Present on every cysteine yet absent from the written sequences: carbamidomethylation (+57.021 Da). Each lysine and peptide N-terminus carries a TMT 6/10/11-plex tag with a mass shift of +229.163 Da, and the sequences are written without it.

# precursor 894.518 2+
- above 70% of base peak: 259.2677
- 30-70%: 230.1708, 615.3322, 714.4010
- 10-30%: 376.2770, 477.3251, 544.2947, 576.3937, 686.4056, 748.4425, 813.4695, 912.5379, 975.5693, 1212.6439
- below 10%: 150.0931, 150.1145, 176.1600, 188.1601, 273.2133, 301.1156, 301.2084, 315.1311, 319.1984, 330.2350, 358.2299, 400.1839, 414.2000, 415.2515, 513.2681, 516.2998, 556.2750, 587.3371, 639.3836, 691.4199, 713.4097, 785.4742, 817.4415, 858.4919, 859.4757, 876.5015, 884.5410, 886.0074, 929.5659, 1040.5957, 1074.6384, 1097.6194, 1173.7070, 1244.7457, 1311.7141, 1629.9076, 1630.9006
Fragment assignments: y1+ = 376.2770; y2+ = 477.3251; y3+ = 576.3937; y4+ = 691.4199; y5+ = 748.4425; y6+ = 876.5015; y7+ = 975.5693; y8+ = 1074.6384; y9+ = 1173.7070; y10+ = 1244.7457; b1+ = 301.2084; b2+ = 358.2299; b3+ = 415.2515; b4+ = 544.2947; b5+ = 615.3322; b6+ = 714.4010; b7+ = 813.4695; b8+ = 912.5379; b9+ = 1040.5957; b10+ = 1097.6194; b11+ = 1212.6439; b12+ = 1311.7141; y6-H2O+ = 858.4919; y6-NH3+ = 859.4757; a1+ = 273.2133; a2+ = 330.2350; a4+ = 516.2998; a5+ = 587.3371; a6+ = 686.4056; a7+ = 785.4742; a8+ = 884.5410; parent-NH3++ = 886.0074; internal QGD = 301.1156; internal GGEA = 315.1311; internal VQGD = 400.1839; intact tag = 230.1708
Likeliest peptide: AGGEAVVVQGDVTK
Assignment confidence: 99%
Theoretical neutral mass: 1787.0195 Da | Cleavages seen: 13 of 13 | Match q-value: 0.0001 | Neutral mass: 1787.021 Da | Stretches of unproven order: none

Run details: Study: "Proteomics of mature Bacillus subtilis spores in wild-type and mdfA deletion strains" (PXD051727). The sample was prepared from Bacillus subtilis PY79. The sample: strain: PY79; material: mature spores; extract: high pH reversed-phase peptide fraction; fraction: 3. The proteins had been digested by trypsin. Acquired on Orbitrap Fusion.